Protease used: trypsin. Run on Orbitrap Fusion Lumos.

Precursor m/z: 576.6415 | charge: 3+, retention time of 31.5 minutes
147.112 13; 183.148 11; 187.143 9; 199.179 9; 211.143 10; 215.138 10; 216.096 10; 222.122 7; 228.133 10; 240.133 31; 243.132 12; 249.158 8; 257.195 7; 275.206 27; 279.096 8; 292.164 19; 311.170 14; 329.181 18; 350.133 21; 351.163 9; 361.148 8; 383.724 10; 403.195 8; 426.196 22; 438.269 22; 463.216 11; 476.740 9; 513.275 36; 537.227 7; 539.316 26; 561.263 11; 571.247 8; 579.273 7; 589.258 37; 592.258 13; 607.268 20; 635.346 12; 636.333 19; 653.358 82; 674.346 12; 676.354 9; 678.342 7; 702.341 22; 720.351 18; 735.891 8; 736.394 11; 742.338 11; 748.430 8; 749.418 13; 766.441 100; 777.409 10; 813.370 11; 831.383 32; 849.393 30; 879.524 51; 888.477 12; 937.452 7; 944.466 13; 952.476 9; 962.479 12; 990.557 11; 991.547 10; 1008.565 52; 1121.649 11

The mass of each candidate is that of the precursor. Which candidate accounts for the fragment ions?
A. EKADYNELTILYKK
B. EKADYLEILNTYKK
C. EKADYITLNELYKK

Chosen: B (EKADYLEILNTYKK). Matches (b and y ions) = 7 for A, 16 for B and 9 for C.

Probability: 99%
Explained peaks: y6+ (766.441), y5+ (653.358), y8+ (1008.565), y7+ (879.524), b5-H2O+ (589.258), b7-H2O+ (831.383), b2-H2O+ (240.133), b7+ (849.393), y2+ (275.206), y4+ (539.316), y3+ (438.269), b6-H2O+ (702.341), b4-H2O+ (426.196), int. ADY (350.133), b5+ (607.268), y5-NH3+ (636.333), int. YK (292.164), b3+ (329.181), b6+ (720.351), b3-H2O+ (311.170), y1+ (147.112), b8-H2O+ (944.466), y6-NH3+ (749.418), int. LE (243.132), b8+ (962.479), y5-H2O+ (635.346), int. ADYL (463.216), y9+ (1121.649), y12++ isotope (736.394), y8-H2O+ (990.557), y6++ (383.724), int. LN (228.133), y8-NH3+ (991.547), int. LE-CO (215.138), int. NT (216.096), y6-H2O+ (748.430), int. DY (279.096), y12++ (735.891), y2-H2O+ (257.195), a5+ (579.273)